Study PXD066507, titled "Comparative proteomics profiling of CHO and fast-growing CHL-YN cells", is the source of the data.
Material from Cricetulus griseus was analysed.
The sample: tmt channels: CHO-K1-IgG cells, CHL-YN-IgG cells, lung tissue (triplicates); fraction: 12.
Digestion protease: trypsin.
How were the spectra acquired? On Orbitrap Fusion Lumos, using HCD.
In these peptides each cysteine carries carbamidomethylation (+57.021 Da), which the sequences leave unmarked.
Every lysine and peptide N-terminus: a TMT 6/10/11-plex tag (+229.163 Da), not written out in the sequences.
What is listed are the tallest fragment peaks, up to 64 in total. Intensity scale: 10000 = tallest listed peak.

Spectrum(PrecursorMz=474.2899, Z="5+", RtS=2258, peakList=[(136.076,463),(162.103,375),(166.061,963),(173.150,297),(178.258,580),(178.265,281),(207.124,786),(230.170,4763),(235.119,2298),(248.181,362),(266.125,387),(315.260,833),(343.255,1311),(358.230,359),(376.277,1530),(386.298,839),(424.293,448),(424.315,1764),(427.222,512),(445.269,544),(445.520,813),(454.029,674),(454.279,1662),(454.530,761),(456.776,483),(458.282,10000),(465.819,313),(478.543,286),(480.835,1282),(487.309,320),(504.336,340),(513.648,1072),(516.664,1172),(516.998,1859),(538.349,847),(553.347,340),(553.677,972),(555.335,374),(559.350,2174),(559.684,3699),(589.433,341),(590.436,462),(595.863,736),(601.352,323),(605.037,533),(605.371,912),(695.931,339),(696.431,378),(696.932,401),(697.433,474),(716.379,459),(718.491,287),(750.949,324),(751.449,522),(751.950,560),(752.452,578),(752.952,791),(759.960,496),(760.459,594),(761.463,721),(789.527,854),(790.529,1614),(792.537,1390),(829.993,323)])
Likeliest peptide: LDPHQKDDINKK [very strong]
Precursor error: +1.6 ppm
Matched intensity: 52%
Bonds covered: 10 of 11
Residues the ladder does not order: N10-K11
Ions assigned:
intact tag: 230.170
a(1)+: 315.260
b(1)+: 343.255
y(1)+: 376.277
y(3)++: 424.293
b(2)+: 458.282
y(4)++: 480.835
y(7)+++: 516.664
y(7)+++ 13C: 516.998
y(5)++: 538.349
b(3)+: 555.335
y(8)+++: 559.350
y(8)+++ 13C: 559.684
y(6)++: 595.863
internal-QKD: 601.352
y(9)+++: 605.037
y(9)+++ 13C: 605.371
internal-QKDD: 716.379